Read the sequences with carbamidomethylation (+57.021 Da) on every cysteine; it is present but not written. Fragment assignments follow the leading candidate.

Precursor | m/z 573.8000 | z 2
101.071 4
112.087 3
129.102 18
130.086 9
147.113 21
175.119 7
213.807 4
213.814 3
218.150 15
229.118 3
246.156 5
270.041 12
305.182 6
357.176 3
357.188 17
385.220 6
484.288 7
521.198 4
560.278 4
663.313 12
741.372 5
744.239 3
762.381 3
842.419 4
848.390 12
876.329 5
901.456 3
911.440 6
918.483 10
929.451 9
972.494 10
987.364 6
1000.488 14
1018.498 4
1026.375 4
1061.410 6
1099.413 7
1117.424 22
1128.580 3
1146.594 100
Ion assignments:
- 147.113: y1
- 218.150: y2
- 305.182: y3
- 663.313: y6
- 762.381: y7
- 918.483: y8
- 229.118: b2
- 385.220: b3
- 484.288: b4
- 741.372: b6
- 842.419: b7
- 929.451: b8
- 1000.488: b9
- 129.102: y1-H2O
- 130.086: y1-NH3
- 901.456: y8-NH3
- 911.440: b8-H2O
- 972.494: a9
- 1146.594: precursor
- 112.087: Imm-R-NH3
Putative peptide: LDRVPCTSAK
Reliability: confident, 99%
PTMs: only the fixed ones | Cleavages seen: 7 of 9 | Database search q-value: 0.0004 | Observed mass: 1145.585 Da | Residues whose order the peaks leave open: L1-D2, P5-C6

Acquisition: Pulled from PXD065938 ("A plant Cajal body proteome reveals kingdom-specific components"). Sample origin: Nicotiana benthamiana. The peptides result from digestion with trypsin. Charge deconvolution was applied to those fragments whose charge was readable.